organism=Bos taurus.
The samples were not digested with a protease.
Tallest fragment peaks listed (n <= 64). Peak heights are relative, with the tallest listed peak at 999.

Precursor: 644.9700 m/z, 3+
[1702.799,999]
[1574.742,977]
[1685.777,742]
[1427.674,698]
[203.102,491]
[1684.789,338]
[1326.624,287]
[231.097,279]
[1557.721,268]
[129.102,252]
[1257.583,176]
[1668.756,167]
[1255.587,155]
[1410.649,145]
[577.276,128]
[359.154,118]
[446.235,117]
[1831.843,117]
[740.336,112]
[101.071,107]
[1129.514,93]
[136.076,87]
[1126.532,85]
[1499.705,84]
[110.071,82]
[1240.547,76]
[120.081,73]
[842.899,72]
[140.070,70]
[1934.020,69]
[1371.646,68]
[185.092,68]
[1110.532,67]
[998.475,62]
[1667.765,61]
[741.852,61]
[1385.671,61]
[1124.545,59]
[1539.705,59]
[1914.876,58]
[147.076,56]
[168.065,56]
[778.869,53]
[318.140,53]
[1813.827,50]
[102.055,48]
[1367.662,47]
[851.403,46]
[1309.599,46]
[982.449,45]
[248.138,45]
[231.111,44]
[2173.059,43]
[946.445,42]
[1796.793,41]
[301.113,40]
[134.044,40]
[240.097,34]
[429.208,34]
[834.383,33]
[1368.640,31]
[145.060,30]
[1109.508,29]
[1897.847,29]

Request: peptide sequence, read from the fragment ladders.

The precursor is at m/z 644.9700, its charge is 3+, and its neutral mass is 1931.888 Da.

y series, C-terminal residue first, counted from water plus a proton (19.018):
y1 147.076: +128.058 = Q
y3 318.140: +171.064 = possibly G + N (order not shown)
y4 446.235: +128.095 = K
y5 577.276: +131.041 = M
y6 740.336: +163.060 = Y
y? 1124.545: +384.209 = an unread stretch
y? 1255.587: +131.042 = M
y? 1326.624: +71.037 = A
y? 1427.674: +101.050 = T
y? 1574.742: +147.068 = F
y? 1702.799: +128.057 = Q
y? 1831.843: +129.044 = E
From the last y ion up to MH+: 101.05 = T

We read the b series from the N-terminus, starting from a proton (1.007):
b2 231.097: +230.090 = possibly E + T, or M + V (order not shown)
b3 359.154: +128.057 = Q

Partial sequence: TEQFTAM[384.209 Da]YMK[171.064 Da]Q.

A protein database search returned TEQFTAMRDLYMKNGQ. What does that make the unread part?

Gap 384.209 -> RDL (384.212)
Gap 171.064 -> NG (171.064)
Calculated mass 1931.887 Da; observed 1931.888 Da.

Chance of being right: 99%
Peaks accounted for:
147.08 y1
318.14 y3
446.24 y4
577.28 y5
740.34 y6
1124.55 y9
1255.59 y10
1326.62 y11
1427.67 y12
1574.74 y13
1702.80 y14
1831.84 y15
231.10 b2
359.15 b3
301.11 y3-NH3
429.21 y4-NH3
1309.60 y11-NH3
1410.65 y12-NH3
1557.72 y13-NH3
778.87 y13-H2O^2
1684.79 y14-H2O
1685.78 y14-NH3
842.90 y14-H2O^2
1813.83 y15-H2O
203.10 a2
101.07 immonium Q
102.06 immonium E
120.08 immonium F
136.08 immonium Y